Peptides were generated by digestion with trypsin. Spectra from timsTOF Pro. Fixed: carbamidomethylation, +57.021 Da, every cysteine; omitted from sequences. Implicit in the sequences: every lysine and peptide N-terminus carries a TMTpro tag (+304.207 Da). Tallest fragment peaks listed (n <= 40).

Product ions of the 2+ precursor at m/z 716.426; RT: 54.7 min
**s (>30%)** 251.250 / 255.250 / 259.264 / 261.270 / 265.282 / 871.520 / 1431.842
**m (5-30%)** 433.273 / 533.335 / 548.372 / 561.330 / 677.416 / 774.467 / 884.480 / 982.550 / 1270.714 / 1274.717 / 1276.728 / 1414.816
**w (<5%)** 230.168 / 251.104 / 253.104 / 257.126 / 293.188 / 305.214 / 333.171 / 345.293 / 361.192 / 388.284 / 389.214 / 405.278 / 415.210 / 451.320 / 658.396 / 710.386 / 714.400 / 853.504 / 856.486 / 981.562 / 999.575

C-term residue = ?
K, lysine.

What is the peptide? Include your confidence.
QQPPEPK
Reliability: secure
Alternative assignments: n/a

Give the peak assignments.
{"y1+": 451.320, "y2+": 548.372, "y3+": 677.416, "y4+": 774.467, "y5+": 871.520, "y6+": 999.575, "b1+": 433.273, "b2+": 561.330, "b5+": 884.480, "y5-H2O+": 853.504, "y6-H2O+": 981.562, "y6-NH3+": 982.550, "a1+": 405.278, "a2+": 533.335, "a5+": 856.486, "prec+": 1431.842, "intact tag": 305.214}